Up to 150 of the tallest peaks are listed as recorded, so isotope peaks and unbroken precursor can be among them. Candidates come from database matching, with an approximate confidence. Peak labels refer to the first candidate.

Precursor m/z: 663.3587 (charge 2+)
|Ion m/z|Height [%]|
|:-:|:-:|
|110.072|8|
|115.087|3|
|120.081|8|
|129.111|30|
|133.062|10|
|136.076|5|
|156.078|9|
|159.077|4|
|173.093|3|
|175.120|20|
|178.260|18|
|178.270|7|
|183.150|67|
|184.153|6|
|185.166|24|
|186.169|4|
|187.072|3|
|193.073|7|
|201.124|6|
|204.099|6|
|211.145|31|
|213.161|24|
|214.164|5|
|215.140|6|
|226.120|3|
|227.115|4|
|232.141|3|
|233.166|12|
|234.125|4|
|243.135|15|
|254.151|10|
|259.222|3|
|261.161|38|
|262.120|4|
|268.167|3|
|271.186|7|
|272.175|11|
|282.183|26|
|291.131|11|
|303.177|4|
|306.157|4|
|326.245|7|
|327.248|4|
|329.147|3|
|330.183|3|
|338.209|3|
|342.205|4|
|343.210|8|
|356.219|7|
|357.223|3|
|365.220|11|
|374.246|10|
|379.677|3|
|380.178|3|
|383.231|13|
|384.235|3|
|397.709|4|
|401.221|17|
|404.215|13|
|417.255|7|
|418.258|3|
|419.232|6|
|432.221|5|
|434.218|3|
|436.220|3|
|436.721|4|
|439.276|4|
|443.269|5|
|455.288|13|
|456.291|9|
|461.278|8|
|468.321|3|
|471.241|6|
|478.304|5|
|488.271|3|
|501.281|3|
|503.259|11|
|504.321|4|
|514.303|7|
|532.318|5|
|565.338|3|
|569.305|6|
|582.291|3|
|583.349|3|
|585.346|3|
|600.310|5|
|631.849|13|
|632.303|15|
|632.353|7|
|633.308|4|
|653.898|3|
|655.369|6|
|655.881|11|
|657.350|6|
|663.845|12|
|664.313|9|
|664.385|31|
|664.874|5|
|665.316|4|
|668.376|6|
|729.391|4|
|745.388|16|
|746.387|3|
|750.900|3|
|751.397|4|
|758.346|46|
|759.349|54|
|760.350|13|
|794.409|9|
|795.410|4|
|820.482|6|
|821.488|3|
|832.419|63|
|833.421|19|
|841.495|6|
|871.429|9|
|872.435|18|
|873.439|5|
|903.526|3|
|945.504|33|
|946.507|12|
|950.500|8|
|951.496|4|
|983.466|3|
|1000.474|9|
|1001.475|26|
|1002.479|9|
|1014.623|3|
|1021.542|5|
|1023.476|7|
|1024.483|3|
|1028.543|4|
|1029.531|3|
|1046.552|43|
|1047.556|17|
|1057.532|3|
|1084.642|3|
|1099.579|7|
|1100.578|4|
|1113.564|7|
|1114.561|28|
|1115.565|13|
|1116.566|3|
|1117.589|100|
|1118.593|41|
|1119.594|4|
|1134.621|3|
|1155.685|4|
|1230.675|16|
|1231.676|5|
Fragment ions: {"175.12": "y1 +R", "232.14": "y2 +G", "303.18": "y3 +A", "432.22": "y4 +E", "758.35": "y7 +PND", "379.68": "y7^2", "871.43": "y8 +L", "436.22": "y8^2", "1000.47": "y9 +E", "1113.56": "y10 +I", "213.16": "b2 +VI", "326.25": "b3 +I", "455.29": "b4 +E", "185.17": "a2", "186.17": "a2 iso1", "214.16": "b2 iso1", "380.18": "y7^2 iso1", "436.72": "y8^2 iso1"}
Top candidate: VIIELPNDEAGR
Confidence in the match: very likely, 90%
Modified residues: none
Elemental formula: C57H96N16O20
Monoisotopic mass: 1324.6987 Da
Explained intensity: 12%
Protein match: Mechanosensitive ion channel protein (RHE_CH02151, Q2K8A2)
Organism: Rhizobium etli
Residues the ladder does not order: V1-I2, P6-D8

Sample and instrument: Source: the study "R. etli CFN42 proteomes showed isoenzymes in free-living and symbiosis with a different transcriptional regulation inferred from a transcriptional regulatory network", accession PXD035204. Source species: Rhizobium etli CFN 42. The sample: strain: CFN42; material: bacteroids from root nodules; setting: symbiosis with Phaseolus vulgaris; time: 18 days post-inoculation. Cleavage enzyme: trypsin. Tandem mass spectra were obtained on LTQ by means of HCD fragmentation.